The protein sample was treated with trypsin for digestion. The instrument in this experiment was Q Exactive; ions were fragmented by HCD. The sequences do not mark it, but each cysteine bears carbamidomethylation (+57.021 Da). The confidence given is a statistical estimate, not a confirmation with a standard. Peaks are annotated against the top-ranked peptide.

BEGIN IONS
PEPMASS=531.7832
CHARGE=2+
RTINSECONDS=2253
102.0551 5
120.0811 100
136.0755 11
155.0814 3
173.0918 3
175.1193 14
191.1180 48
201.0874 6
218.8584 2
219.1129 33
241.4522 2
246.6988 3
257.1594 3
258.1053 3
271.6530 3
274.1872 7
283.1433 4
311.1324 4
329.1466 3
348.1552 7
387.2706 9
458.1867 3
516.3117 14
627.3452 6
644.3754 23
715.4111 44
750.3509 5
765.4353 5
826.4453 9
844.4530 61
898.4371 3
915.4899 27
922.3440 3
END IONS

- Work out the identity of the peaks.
  175.1193 y1 +R
274.1872 y2 +V
387.2706 y3 +I
516.3117 y4 +E
644.3754 y5 +Q
715.4111 y6 +A
844.4530 y7 +E
915.4899 y8 +A
219.1129 b2 +FA
348.1552 b3 +E
257.1594 y2-NH3
627.3452 y5-NH3
826.4453 y7-H2O
191.1180 a2
173.0918 AE-CO internal
201.0874 AE internal
311.1324 EAQ-H2O internal
329.1466 EAQ internal
458.1867 EAQE internal
102.0551 imm. E
120.0811 imm. F

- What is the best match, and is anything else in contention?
  FAEAQEIVR
Conf.: 0.99

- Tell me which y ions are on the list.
  y1, y2, y3, y4, y5, y6, y7 and y8.

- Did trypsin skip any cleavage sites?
  Count: 0.

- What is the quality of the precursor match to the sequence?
  The error is +1.2 ppm relative to the theoretical m/z of 531.7826.

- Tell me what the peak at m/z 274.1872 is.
  m/z 274.1872 is labelled y2, which refers to the last 2 residues (VR), charge 1+.